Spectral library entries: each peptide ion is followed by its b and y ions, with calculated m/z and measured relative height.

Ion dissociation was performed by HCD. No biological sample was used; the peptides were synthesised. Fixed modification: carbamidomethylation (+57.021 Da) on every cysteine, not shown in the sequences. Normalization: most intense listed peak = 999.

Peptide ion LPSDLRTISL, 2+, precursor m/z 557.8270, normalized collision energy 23
(132.1019, 37) (y1)
(211.1441, 93) (b2)
(219.1339, 141) (y2)
(298.1761, 17) (b3)
(392.2216, 23) (b7 2+)
(413.2031, 31) (b4)
(448.7636, 108) (b8 2+)
(452.7585, 22) (y8 2+)
(492.2797, 138) (b9 2+)
(501.2849, 999) (y9 2+)
(526.2871, 18) (b5)
(589.3668, 28) (y5)
(682.3882, 11) (b6)
(702.4509, 47) (y6)
(783.4359, 27) (b7)
(817.4778, 40) (y7)
(896.5200, 122) (b8)
(904.5098, 306) (y8)
(983.5520, 30) (b9)
(1001.5626, 148) (y9)

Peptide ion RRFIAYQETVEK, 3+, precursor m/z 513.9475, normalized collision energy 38
(147.1128, 276) (y1)
(157.1084, 27) (b2 2+)
(230.6426, 19) (b3 2+)
(276.1554, 99) (y2)
(313.2095, 14) (b2)
(322.7032, 57) (b5 2+)
(375.2238, 25) (y3)
(404.2348, 202) (b6 2+)
(468.2641, 436) (b7 2+)
(476.2715, 36) (y4)
(532.7855, 999) (b8 2+)
(573.3620, 16) (b4)
(583.3093, 643) (b9 2+)
(605.3141, 27) (y5)
(632.8435, 112) (b10 2+)
(644.3991, 26) (b5)
(697.3647, 113) (b11 2+)
(733.3727, 20) (y6)
(807.4624, 46) (b6)
(896.4360, 13) (y7)
(935.5210, 21) (b7)
(1064.5636, 31) (b8)

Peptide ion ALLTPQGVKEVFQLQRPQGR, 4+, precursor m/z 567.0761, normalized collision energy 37
(175.1190, 66) (y1)
(185.1284, 343) (b2)
(205.1225, 11) (y5 3+)
(232.1404, 11) (y2)
(298.2125, 37) (b3)
(307.1801, 11) (y5 2+)
(371.2094, 13) (y6 2+)
(399.2602, 20) (b4)
(427.7514, 13) (y7 2+)
(457.2518, 120) (y4)
(491.7807, 46) (y8 2+)
(495.9477, 19) (y12 3+)
(547.9777, 44) (y14 3+)
(565.3149, 125) (y9 2+)
(590.6638, 79) (y15 3+)
(613.3528, 15) (y5)
(614.8491, 162) (y10 2+)
(623.0148, 999) (y16 3+)
(656.6973, 207) (y17 3+)
(679.3704, 326) (y11 2+)
(694.3920, 12) (y18 3+)
(743.4178, 494) (y12 2+)
(792.9521, 144) (y13 2+)
(821.4628, 927) (y14 2+)
(854.4955, 15) (y7)
(885.4921, 305) (y15 2+)
(934.0185, 443) (y16 2+)
(984.5423, 13) (y17 2+)

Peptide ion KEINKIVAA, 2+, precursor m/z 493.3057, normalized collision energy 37
(161.0921, 999) (y2)
(258.1448, 202) (b2)
(260.1605, 129) (y3)
(307.1870, 36) (b5 2+)
(363.7291, 194) (b6 2+)
(371.2289, 395) (b3)
(373.2445, 21) (y4)
(413.2633, 161) (b7 2+)
(448.7818, 30) (b8 2+)
(485.2718, 370) (b4)
(501.3395, 83) (y5)
(613.3668, 882) (b5)
(615.3824, 80) (y6)
(726.4509, 303) (b6)
(728.4665, 70) (y7)
(825.5193, 111) (b7)
(857.5091, 42) (y8)
(896.5564, 13) (b8)

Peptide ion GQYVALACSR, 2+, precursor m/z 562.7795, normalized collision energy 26
(175.1190, 9) (y1)
(186.0873, 517) (b2)
(262.1510, 32) (y2)
(349.1506, 483) (b3)
(388.7078, 5) (y7 2+)
(422.1816, 124) (y3)
(448.2191, 79) (b4)
(470.2395, 28) (y8 2+)
(493.2188, 366) (y4)
(519.2562, 55) (b5)
(606.3028, 400) (y5)
(632.3402, 36) (b6)
(677.3399, 999) (y6)
(703.3774, 13) (b7)
(776.4083, 507) (y7)
(939.4717, 551) (y8)

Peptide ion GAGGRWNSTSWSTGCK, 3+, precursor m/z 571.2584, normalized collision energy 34
(129.0659, 303) (b2)
(147.1128, 970) (y1)
(307.1435, 340) (y2)
(364.1649, 420) (y3)
(465.2126, 309) (y4)
(552.2446, 999) (y5)
(585.2892, 81) (b6)
(699.3322, 180) (b7)
(735.3331, 80) (y12 2+)
(738.3239, 320) (y6)
(763.8439, 88) (y13 2+)
(786.3641, 185) (b8)
(792.3546, 539) (y14 2+)
(825.3560, 533) (y7)
(887.4119, 138) (b9)
(926.4036, 215) (y8)
(974.4438, 219) (b10)

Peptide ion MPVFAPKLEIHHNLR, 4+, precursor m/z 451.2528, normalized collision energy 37
(175.1190, 337) (y1)
(270.1561, 285) (y4 2+)
(288.2030, 147) (y2)
(328.1689, 28) (b3)
(338.6855, 263) (y5 2+)
(386.2147, 27) (b7 2+)
(395.2275, 102) (y6 2+)
(402.2459, 392) (y3)
(419.5789, 142) (y10 3+)
(459.7488, 98) (y7 2+)
(516.2909, 333) (y8 2+)
(539.3049, 964) (y4)
(580.3384, 347) (y9 2+)
(628.8647, 999) (y10 2+)
(664.3833, 184) (y11 2+)
(676.3638, 780) (y5)
(737.9175, 113) (y12 2+)
(771.4222, 40) (b7)
(787.4517, 37) (y13 2+)
(789.4478, 475) (y6)
(918.4904, 547) (y7)
(1031.5745, 550) (y8)
(1159.6694, 115) (y9)
(1256.7222, 149) (y10)

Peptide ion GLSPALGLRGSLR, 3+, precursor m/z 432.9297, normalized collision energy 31
(171.1128, 169) (b2)
(175.1190, 68) (y1)
(258.1448, 46) (b3)
(351.2245, 4) (y6 2+)
(379.7352, 86) (y7 2+)
(432.2565, 33) (y4)
(433.2664, 13) (b9 2+)
(436.2773, 213) (y8 2+)
(471.7958, 386) (y9 2+)
(520.3222, 865) (y10 2+)
(563.8382, 999) (y11 2+)
(758.4631, 3) (y7)
(865.5254, 5) (b9)

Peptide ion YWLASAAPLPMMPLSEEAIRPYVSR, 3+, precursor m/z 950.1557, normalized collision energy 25
(175.1190, 10) (y1)
(350.1499, 274) (b2)
(389.2219, 3) (y6 2+)
(463.2340, 143) (b3)
(534.2711, 70) (b4)
(621.3031, 33) (b5)
(692.3402, 73) (b6)
(758.9095, 17) (y13 2+)
(763.3774, 126) (b7)
(824.4298, 7) (y14 2+)
(860.4301, 4) (b8)
(889.9500, 4) (y15 2+)
(938.4764, 117) (y16 2+)
(961.5578, 3) (y8)
(973.5142, 6) (b9)
(995.0184, 18) (y17 2+)
(1043.5448, 999) (y18 2+)
(1079.0634, 270) (y19 2+)
(1114.5658, 130) (b20 2+)
(1114.5819, 130) (y20 2+)
(1158.0979, 170) (y21 2+)
(1193.6165, 149) (y22 2+)
(1250.1586, 85) (y23 2+)

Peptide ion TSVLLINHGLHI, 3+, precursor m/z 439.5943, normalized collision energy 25
(132.1019, 82) (y1)
(189.0870, 369) (b2)
(269.1608, 147) (y2)
(288.1554, 57) (b3)
(288.6663, 27) (y5 2+)
(345.6877, 57) (y6 2+)
(382.2449, 14) (y3)
(401.2395, 21) (b4)
(402.2298, 271) (y7 2+)
(439.2664, 671) (y4)
(458.7718, 702) (y8 2+)
(515.3138, 999) (y9 2+)
(564.8480, 692) (y10 2+)
(576.3253, 96) (y5)
(608.3641, 448) (y11 2+)
(690.3682, 231) (y6)
(803.4523, 261) (y7)
(916.5363, 182) (y8)
(1029.6204, 44) (y9)